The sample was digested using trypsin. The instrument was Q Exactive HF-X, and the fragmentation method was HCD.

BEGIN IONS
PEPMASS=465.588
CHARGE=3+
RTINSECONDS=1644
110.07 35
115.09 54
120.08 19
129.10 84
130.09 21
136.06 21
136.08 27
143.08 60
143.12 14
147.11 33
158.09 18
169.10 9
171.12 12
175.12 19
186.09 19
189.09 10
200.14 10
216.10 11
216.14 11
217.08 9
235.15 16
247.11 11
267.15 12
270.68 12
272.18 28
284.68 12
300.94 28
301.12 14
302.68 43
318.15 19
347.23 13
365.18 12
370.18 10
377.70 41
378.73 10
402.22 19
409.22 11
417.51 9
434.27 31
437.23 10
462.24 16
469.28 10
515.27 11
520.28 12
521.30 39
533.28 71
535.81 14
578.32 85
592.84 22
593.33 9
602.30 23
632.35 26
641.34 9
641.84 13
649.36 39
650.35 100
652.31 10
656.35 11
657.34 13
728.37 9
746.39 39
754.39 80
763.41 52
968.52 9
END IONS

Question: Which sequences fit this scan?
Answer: {"SKVM(ox)AVNAGSSSLK": "confident"}

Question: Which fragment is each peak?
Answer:
| m/z | ion |
|---|---|
| 129.10 | y1-18 |
| 130.09 | y1-17 |
| 147.11 | y1 |
| 216.10 | int AGS |
| 216.14 | b2 |
| 267.15 | b5(2+) |
| 318.15 | int VM(ox)A |
| 347.23 | y3 |
| 409.22 | b8(2+) |
| 434.27 | y4 |
| 462.24 | b4 |
| 469.28 | b5-64 |
| 515.27 | b5-18 |
| 521.30 | y5 |
| 533.28 | b5 |
| 578.32 | y6 |
| 632.35 | b6 |
| 649.36 | y7 |
| 763.41 | y8 |

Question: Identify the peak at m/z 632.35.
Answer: It is b6 at m/z 632.35: the first 6 residues (SKVMAV), charge 1+.

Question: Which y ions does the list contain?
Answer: y1, y3, y4, y5, y6, y7 and y8.

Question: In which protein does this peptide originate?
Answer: Acetate kinase (ackA, A0AB35G0G8, Leuconostoc gelidum), residues 2 to 15; the same sequence is also encoded elsewhere (other genes: 1).